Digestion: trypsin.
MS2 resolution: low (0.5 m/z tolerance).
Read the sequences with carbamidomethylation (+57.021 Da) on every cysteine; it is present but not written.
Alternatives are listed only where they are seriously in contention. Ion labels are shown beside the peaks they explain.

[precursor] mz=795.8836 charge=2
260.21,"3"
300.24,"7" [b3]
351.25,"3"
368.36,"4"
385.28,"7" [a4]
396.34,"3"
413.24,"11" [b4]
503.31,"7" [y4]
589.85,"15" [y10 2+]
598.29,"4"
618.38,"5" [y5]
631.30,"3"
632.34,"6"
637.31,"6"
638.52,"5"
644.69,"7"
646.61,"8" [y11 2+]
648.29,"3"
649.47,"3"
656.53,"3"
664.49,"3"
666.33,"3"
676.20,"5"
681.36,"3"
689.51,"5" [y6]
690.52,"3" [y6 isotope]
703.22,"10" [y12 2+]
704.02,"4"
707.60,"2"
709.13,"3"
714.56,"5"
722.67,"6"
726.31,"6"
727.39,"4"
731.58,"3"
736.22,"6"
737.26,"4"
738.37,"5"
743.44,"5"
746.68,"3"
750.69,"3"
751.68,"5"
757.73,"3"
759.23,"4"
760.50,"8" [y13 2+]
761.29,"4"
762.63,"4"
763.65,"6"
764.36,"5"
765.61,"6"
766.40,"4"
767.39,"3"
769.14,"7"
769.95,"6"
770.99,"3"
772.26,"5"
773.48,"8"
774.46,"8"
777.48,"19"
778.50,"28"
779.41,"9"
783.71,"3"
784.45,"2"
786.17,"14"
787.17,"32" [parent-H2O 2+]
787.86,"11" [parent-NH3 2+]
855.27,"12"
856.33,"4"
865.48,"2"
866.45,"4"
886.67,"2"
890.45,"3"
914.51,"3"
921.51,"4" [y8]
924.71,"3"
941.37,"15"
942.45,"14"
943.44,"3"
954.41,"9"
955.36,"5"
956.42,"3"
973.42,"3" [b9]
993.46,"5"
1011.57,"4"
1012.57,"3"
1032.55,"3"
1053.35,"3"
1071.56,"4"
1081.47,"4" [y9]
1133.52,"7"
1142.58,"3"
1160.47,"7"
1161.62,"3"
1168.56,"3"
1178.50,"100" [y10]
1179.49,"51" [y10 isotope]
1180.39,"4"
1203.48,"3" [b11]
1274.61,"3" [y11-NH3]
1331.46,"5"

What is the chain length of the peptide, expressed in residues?
Its length is 14 residues.

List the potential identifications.
ANNLPCMTADDLKK (98%)